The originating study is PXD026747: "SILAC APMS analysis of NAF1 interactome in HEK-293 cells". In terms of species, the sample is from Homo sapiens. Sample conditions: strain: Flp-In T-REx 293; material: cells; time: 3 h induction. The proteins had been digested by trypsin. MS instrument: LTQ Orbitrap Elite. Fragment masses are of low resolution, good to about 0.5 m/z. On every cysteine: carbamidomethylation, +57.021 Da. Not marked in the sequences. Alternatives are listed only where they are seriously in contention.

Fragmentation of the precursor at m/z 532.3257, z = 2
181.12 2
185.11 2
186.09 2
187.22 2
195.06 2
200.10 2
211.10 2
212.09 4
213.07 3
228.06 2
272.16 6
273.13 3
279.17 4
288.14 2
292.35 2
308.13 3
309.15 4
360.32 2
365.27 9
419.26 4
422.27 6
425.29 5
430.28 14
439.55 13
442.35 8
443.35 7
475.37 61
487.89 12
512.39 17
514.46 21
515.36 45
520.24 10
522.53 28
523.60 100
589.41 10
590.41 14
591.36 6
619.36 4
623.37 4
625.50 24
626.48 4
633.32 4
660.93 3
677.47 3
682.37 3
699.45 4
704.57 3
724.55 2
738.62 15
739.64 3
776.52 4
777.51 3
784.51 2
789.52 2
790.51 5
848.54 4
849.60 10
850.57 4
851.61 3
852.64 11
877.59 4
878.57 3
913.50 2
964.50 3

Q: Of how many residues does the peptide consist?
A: Residues: 9.

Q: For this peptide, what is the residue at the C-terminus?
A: Residue: lysine (K).

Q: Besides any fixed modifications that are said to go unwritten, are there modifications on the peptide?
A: Yes, report a SILAC label on K9.

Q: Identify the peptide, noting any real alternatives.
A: NPNLLFTLK(+4.03) (confidence 0.99)

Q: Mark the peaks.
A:
p-H2O++	523.60
y8++	475.37
y5	625.50
y4	512.39
y6	738.62
y7	852.64
y3	365.27
b4-NH3	422.27
b2	212.09
y5 13C	626.48
b3-NH3	309.15
b6	699.45
y6 13C	739.64
b3-H2O	308.13
b6-NH3	682.37

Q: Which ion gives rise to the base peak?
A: The peak at m/z 523.60 belongs to p-H2O++, i.e. the whole peptide after loss of water.

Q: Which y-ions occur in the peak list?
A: y3, y4, y5, y6, y7 and y8.